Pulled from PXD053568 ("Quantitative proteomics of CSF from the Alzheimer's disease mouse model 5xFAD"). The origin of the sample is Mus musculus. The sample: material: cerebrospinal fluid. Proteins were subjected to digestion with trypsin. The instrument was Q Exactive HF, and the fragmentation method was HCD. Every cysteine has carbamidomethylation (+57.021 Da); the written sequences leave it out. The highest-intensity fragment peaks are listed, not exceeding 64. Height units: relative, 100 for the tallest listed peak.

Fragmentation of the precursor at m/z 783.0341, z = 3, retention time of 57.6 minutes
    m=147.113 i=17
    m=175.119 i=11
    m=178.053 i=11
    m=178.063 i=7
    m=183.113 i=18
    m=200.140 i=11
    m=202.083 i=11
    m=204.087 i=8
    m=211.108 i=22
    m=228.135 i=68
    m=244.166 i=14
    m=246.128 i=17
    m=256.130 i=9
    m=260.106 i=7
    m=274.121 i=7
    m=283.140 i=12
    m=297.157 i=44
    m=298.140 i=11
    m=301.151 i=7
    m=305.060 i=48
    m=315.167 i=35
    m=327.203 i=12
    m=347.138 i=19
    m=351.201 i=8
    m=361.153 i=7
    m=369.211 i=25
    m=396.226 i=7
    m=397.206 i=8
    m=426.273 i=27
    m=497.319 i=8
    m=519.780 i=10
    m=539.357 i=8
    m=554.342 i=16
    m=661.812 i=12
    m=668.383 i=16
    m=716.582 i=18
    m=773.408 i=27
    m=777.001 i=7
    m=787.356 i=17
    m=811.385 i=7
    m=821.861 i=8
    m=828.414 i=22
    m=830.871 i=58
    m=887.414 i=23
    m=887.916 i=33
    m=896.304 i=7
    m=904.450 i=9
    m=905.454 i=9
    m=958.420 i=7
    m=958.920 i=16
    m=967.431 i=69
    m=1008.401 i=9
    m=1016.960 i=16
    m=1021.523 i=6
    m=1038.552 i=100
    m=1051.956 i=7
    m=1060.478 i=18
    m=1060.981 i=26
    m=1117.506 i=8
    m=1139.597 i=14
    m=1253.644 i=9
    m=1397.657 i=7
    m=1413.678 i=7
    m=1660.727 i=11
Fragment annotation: y1 at 147.113, y2 at 244.166, y4 at 497.319, y5 at 554.342, y6 at 668.383, y7 at 828.414, y9 at 1038.552, y9++ at 519.780, y10 at 1139.597, y11 at 1253.644, y12 at 1413.678, y13++ at 787.356, y14 at 1660.727, y14++ at 830.871, y15++ at 887.414, y16++ at 967.431, y17++ at 1016.960, y18++ at 1060.478, y19++ at 1117.506, b2 at 228.135, b3 at 315.167, y7-NH3 at 811.385, y9-NH3 at 1021.523, y14-H2O++ at 821.861, y16-H2O++ at 958.420, y16-NH3++ at 958.920, b2-NH3 at 211.108, b3-H2O at 297.157, b3-NH3 at 298.140, b4-H2O at 396.226, b4-NH3 at 397.206, a2 at 200.140, internal-NS at 202.083, internal-CI-CO at 246.128, internal-VC at 260.106, internal-CI at 274.121, internal-NSV-H2O at 283.140, internal-NSV at 301.151, internal-SVC at 347.138, internal-CIS at 361.153, y15++ M+1 at 887.916, y18++ M+1 at 1060.981
Sequence: LNSVCISCCNTPLCNGPRPK (99%)
Mods: only the fixed ones
Molecular formula: C94H159N31O31S4
Theoretical neutral mass: 2346.0701 Da
Error: +4.4 ppm
Bond coverage: 17 of 19
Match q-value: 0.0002
Protein: Ly6/PLAUR domain-containing protein 1 (Lypd1, Q8BLC3)
Protein positions: 93-112
Species: Mus musculus